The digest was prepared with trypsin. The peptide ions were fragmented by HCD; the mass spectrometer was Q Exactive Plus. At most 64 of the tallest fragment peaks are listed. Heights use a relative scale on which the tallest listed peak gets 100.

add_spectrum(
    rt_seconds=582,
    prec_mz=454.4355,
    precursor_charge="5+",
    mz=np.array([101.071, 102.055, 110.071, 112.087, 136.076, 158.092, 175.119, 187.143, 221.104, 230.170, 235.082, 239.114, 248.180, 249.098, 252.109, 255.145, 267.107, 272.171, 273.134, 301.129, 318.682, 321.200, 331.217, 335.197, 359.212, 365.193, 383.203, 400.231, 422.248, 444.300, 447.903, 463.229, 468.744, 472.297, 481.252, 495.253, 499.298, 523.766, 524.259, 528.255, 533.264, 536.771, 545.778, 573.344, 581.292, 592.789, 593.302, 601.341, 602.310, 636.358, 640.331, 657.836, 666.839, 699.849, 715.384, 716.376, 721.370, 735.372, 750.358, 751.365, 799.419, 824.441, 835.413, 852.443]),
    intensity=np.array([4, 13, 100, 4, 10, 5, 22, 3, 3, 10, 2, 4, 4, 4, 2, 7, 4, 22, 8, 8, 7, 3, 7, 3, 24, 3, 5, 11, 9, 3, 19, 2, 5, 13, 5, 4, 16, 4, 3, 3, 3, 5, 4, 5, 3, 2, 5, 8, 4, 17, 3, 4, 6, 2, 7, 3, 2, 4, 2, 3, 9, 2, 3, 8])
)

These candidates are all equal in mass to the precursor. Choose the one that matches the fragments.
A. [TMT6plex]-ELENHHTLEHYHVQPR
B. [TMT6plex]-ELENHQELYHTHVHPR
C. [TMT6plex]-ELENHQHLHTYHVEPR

Answer: A
The b and y ions that match come to 19 for A, 8 for B and 7 for C.

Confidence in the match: 99%
Fragment ions: 101.071 Q immonium, 102.055 E immonium, 110.071 H immonium, 112.087 R-NH3 immonium, 136.076 Y immonium, 158.092 y1-NH3+, 175.119 y1+, 221.104 internal HT-H2O, 230.170 tag ion, 239.114 internal HT, 249.098 internal EH-H2O, 252.109 internal NH, 255.145 y2-NH3+, 267.107 internal EH, 272.171 y2+, 273.134 internal HY-CO, 301.129 internal HY, 318.682 y5++, 331.217 a1+, 359.212 b1+, 365.193 internal HVQ, 383.203 y3-NH3+, 400.231 y3+, 444.300 a2+, 468.744 y7++, 472.297 b2+, 495.253 b6++, 499.298 y4+, 524.259 y8-H2O++, 528.255 internal YHVQ, 533.264 y8++, 536.771 b7-H2O++, 545.778 b7++, 573.344 a3+, 581.292 y9-NH3++, 601.341 b3+, 636.358 y5+, 640.331 y10++, 657.836 b9-H2O++, 666.839 b9++, 699.849 y11-H2O++, 715.384 b4+, 735.372 b10++, 799.419 y6+, 824.441 a5+, 835.413 b5-NH3+, 852.443 b5+